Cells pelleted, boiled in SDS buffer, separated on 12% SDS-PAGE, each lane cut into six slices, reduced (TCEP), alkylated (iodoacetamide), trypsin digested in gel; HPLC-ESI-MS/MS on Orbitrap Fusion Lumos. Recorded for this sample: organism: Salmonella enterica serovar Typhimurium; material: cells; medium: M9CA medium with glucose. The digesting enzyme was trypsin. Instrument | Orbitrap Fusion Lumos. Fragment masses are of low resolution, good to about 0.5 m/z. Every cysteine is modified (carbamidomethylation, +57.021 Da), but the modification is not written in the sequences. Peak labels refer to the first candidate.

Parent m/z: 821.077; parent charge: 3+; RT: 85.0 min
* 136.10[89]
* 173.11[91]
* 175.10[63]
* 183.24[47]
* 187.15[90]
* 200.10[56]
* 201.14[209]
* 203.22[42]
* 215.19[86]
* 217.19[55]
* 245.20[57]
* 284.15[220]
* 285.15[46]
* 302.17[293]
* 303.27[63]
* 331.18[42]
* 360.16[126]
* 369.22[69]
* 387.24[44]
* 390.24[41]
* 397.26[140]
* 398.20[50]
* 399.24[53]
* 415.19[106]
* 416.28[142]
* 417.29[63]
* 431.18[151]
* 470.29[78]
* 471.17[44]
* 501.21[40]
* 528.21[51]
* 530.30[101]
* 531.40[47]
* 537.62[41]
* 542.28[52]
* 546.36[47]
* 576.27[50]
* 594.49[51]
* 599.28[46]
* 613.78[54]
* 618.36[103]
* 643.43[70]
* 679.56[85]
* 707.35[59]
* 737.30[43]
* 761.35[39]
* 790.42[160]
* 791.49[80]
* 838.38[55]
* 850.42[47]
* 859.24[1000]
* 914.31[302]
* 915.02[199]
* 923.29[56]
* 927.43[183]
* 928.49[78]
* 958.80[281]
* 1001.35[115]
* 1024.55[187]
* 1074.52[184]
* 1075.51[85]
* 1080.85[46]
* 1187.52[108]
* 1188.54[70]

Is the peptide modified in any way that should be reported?
Negative.

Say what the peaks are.
859.24 y15^2, 302.17 b3, 958.80 y17^2, 284.15 b3-H2O, 201.14 b2, 1074.52 y9, 927.43 y8, 790.42 y7, 416.28 y3, 397.26 b4-H2O, 1187.52 y10, 415.19 b4, 618.36 y5, 173.11 a2, 679.56 y12^2, 1075.51 y9 isotope, 791.49 y7 isotope, 928.49 y8 isotope, 1188.54 y10 isotope, 175.10 y1, 399.24 y3-NH3, 528.21 b5-H2O, 594.49 y10^2, 398.20 b4-H2O isotope, 546.36 b5, 599.28 b6-H2O, 387.24 a4

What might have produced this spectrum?
AETLMAQPFDAVIFHGDSDKLR
Match confidence: 0.99

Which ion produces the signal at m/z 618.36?
m/z 618.36: y5, the last 5 residues (SDKLR), charge 1+.